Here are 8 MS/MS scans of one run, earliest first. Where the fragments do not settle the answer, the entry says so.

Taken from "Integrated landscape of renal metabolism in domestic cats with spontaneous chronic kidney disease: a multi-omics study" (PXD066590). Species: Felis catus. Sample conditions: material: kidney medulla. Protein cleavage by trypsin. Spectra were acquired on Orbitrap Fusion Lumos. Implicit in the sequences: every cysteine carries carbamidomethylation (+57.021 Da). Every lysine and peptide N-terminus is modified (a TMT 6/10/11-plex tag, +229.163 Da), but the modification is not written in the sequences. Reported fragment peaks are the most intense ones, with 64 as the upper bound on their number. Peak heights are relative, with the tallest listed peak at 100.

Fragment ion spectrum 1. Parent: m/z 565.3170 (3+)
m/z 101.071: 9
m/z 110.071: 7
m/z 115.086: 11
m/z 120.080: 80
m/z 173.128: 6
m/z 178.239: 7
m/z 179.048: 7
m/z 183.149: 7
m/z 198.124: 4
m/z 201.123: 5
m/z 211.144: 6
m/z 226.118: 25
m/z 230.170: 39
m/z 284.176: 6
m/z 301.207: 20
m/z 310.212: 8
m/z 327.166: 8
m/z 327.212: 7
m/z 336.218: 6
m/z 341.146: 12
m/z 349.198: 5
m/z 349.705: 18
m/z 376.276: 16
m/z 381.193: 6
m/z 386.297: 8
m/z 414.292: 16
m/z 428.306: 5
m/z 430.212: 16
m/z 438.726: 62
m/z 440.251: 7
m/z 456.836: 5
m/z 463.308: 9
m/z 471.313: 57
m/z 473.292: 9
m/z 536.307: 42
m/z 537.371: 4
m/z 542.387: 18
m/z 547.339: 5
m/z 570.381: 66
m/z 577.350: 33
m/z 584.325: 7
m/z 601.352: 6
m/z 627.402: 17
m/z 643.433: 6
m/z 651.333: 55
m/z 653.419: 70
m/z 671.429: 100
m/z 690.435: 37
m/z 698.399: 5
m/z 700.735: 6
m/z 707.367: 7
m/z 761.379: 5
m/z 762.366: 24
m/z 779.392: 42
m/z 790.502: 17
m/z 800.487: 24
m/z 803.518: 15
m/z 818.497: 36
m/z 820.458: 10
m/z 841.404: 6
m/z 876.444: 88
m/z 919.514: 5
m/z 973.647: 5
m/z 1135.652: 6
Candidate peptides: {"AIGVTFPQDKC": "99%"}
Assignments:
y(1) +C	179.05
y(2) +K	536.31
y(3) +D	651.33
y(4) +Q	779.39
y(5) +P	876.44
y(5)²⁺	438.73
b(1) +A	301.21
b(2) +I	414.29
b(3) +G	471.31
b(4) +V	570.38
b(5) +T	671.43
b(6) +F	818.50
y(4)-H2O	761.38
y(4)-NH3	762.37
y(4)-H2O²⁺	381.19
y(5)-NH3²⁺	430.21
b(5)-H2O	653.42
b(6)-H2O	800.49
a(2)	386.30
a(4)	542.39
a(5)	643.43
a(6)	790.50
internal-VT-CO	173.13
internal-PQ-CO	198.12
internal-VT	201.12
internal-PQ	226.12
internal-PQD	341.15
internal-DK	473.29
internal-QDK	601.35
internal-PQDK	698.40
imm. Q	101.07
imm. F	120.08
intact tag	230.17

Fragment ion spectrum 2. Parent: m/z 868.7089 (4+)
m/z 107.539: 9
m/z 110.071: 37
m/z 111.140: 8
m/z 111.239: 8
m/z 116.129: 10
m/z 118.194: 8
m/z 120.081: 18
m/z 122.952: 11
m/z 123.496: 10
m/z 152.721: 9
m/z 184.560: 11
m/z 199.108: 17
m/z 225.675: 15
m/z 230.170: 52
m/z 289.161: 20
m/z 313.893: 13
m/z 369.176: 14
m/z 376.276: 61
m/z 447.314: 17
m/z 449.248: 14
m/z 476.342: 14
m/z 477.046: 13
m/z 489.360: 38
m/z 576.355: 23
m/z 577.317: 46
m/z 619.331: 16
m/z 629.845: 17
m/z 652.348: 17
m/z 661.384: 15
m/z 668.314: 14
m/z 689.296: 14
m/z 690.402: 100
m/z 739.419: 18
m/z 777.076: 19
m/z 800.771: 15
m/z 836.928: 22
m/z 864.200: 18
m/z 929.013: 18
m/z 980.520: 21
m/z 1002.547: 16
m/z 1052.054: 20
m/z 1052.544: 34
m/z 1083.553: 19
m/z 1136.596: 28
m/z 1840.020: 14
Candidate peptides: {"EFALPPAPGKEFNFMHGVGM(+15.99)TYEAK": "80%", "EFALPPAPGKEFNFM(+15.99)HGVGMTYEAK": "10%"}
Assignments (first sequence):
y(1) +K	376.28
y(2) +A	447.31
y(3) +E	576.36
y(4) +Y	739.42
b(3) +EFA	577.32
b(4) +L	690.40
b(13)²⁺	929.01
b(14)²⁺ +F	1002.55
b(16)²⁺ +MH	1136.60
b(17)³⁺ +G	777.08
y(7)-CH4SO	980.52
b(13)-NH3	1840.02
p-H2O⁴⁺	864.20
imm. H	110.07
imm. F	120.08
intact tag	230.17

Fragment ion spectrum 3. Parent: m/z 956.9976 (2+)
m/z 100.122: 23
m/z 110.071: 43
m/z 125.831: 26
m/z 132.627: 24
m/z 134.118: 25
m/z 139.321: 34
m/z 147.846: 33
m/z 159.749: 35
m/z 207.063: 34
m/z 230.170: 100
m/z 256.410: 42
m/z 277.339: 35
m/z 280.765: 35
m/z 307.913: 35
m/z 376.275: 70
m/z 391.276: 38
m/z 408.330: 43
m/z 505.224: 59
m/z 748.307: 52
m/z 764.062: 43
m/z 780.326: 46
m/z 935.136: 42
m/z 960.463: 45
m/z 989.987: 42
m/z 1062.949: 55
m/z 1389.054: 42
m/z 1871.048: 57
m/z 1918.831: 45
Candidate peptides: {"CDENVLWLDYK": "90%"}
Assignments:
y(1) +K	376.28
b(2) +CD	505.22
b(4) +EN	748.31
b(6) +VL	960.46
intact tag	230.17

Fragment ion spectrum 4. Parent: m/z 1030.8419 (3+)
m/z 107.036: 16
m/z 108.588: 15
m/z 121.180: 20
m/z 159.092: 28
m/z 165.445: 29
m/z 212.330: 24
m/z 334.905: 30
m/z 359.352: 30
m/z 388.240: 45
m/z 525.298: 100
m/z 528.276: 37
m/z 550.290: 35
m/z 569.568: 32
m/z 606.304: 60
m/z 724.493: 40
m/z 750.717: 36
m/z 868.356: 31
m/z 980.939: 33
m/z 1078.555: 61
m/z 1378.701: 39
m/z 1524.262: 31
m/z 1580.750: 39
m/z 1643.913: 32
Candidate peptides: {"SAHPGSPGYQWLSDGSGVFEIAEASGVR": "60%", "something else": "40%"}
Assignments:
y(10)	1078.56
y(14)	1378.70
y(16) +SD	1580.75
b(2) +SA	388.24
b(3) +H	525.30
b(10)²⁺	606.30
imm. W	159.09

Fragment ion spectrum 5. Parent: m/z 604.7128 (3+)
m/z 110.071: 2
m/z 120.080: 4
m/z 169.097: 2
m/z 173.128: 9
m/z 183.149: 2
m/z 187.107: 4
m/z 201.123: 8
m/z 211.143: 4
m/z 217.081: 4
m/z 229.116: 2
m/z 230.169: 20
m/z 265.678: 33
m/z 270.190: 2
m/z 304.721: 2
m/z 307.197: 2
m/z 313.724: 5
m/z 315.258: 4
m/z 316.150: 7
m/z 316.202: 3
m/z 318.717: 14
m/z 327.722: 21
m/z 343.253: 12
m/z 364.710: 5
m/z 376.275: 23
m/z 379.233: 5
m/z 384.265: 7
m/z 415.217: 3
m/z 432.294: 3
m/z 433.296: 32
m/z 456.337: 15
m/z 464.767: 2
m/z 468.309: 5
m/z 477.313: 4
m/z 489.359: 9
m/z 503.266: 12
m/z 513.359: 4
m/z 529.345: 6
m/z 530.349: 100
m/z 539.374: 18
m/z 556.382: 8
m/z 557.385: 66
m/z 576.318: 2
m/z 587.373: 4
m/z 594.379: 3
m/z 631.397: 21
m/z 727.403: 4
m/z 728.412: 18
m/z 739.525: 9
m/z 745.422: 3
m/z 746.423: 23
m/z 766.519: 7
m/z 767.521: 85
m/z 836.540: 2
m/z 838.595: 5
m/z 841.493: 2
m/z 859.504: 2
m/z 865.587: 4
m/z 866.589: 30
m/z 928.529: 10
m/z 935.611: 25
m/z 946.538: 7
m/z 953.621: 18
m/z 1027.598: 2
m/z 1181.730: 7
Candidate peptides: {"ILTPLVSLDTPGK": "99%"}
Assignments:
y(1) +K	376.28
y(2) +G	433.30
y(3) +P	530.35
y(3)²⁺	265.68
y(4) +T	631.40
y(4)²⁺	316.20
y(5) +D	746.42
y(6) +L	859.50
y(7) +S	946.54
b(1) +I	343.25
b(2) +L	456.34
b(3) +T	557.39
b(5) +PL	767.52
b(6) +V	866.59
b(7) +S	953.62
b(9) +LD	1181.73
y(4)-H2O²⁺	307.20
y(5)-H2O	728.41
y(5)-H2O²⁺	364.71
y(6)-H2O	841.49
y(7)-H2O	928.53
y(7)-H2O²⁺	464.77
y(8)-H2O	1027.60
b(3)-H2O	539.37
b(7)-H2O	935.61
a(1)	315.26
a(5)	739.53
a(6)	838.60
internal-VS-H2O	169.10
internal-SL-CO	173.13
internal-PL-CO	183.15
internal-VS	187.11
internal-SL	201.12
internal-PL	211.14
internal-DT	217.08
internal-LD	229.12
internal-SLD	316.15
internal-VSLD	415.22
intact tag	230.17

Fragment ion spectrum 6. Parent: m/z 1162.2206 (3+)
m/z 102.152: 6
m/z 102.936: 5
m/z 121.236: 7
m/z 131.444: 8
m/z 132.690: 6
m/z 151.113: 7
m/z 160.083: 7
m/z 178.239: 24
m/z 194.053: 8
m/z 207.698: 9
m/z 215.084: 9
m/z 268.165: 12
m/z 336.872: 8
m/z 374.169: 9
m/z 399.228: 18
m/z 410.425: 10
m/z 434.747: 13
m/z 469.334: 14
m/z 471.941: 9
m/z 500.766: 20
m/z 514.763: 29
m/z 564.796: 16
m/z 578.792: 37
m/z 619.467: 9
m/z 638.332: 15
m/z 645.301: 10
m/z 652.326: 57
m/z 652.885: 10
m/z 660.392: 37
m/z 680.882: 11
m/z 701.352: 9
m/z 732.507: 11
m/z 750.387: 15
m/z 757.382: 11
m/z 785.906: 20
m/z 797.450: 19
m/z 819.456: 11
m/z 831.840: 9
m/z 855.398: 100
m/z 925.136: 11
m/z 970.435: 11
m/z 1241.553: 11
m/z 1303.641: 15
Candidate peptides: {"GPIYHACQFPVALLEACSGVDDPEFGYSR": "90%"}
Assignments:
y(7)	855.40
y(8) +D	970.44
y(11) +GVD	1241.55
b(4)	660.39
b(5) +H	797.45
b(5)²⁺	399.23
b(6)²⁺ +A	434.75
b(7)²⁺ +C	514.76
b(8)²⁺ +Q	578.79
b(9) +F	1303.64
b(9)²⁺	652.33
b(11)²⁺ +PV	750.39
b(12)²⁺ +A	785.91
a(3)	469.33
internal-PVA	268.17
internal-PEF	374.17

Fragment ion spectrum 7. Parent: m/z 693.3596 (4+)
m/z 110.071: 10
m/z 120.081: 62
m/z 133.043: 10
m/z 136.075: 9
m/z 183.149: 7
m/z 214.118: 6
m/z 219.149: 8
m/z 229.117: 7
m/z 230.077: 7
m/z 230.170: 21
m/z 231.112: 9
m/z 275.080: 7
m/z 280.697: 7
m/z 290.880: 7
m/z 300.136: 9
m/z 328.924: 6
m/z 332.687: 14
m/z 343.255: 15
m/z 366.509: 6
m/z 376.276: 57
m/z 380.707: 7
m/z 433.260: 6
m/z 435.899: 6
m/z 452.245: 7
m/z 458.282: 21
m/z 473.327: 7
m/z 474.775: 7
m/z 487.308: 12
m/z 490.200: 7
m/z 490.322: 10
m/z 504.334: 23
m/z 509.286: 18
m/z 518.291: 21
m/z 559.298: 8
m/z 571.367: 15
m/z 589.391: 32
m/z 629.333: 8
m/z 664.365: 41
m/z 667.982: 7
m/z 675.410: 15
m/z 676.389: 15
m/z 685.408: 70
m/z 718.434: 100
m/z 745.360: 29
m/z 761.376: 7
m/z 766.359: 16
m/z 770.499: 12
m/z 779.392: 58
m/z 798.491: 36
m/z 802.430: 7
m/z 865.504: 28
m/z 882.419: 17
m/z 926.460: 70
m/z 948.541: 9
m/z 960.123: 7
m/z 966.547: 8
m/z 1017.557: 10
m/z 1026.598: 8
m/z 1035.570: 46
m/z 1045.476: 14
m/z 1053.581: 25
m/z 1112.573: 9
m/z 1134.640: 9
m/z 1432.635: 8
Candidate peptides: {"LDINLLDNVVNCLYHGEGAQQR": "99%"}
Assignments:
y(5)	559.30
y(7) +GE	745.36
y(8) +H	882.42
y(9) +Y	1045.48
y(12) +NCL	1432.64
y(13)²⁺ +V	766.36
b(1) +L	343.26
b(2) +D	458.28
b(3) +I	571.37
b(4) +N	685.41
b(5) +L	798.49
b(7) +LD	1026.60
a(5)	770.50
imm. H	110.07
imm. C(cam)	133.04
imm. Y	136.08
intact tag	230.17

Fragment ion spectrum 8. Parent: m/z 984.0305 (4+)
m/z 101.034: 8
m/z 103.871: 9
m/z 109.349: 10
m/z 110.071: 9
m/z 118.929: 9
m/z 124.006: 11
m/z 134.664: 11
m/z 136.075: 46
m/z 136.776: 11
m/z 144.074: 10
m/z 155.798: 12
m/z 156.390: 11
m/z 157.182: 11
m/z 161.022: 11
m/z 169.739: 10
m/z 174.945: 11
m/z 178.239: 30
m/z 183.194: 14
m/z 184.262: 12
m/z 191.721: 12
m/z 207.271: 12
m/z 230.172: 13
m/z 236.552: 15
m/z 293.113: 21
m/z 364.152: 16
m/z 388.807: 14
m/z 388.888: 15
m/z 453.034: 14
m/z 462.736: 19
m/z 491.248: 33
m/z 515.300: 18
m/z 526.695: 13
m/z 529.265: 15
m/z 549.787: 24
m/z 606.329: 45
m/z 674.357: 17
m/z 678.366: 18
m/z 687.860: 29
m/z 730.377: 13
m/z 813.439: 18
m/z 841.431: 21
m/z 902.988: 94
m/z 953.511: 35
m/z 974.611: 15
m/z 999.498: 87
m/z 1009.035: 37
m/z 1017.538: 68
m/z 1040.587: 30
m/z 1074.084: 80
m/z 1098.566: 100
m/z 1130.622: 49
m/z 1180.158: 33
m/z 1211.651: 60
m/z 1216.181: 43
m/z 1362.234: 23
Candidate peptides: {"GLDYYTGVIYEAVLLQTPVRPGEEPLGVGSVAAGGR": "90%"}
Assignments:
y(8)	674.36
y(12)	1040.59
y(19)²⁺	902.99
y(20)²⁺ +T	953.51
y(21)²⁺ +Q	1017.54
y(22)²⁺ +L	1074.08
y(23)²⁺ +L	1130.62
y(24)²⁺ +V	1180.16
b(3) +GLD	515.30
b(4) +Y	678.37
b(5) +Y	841.43
b(7) +TG	999.50
b(8) +V	1098.57
b(9) +I	1211.65
y(21)-NH3²⁺	1009.04
a(5)	813.44
internal-YE	293.11
internal-YEA	364.15
imm. Y	136.08
intact tag	230.17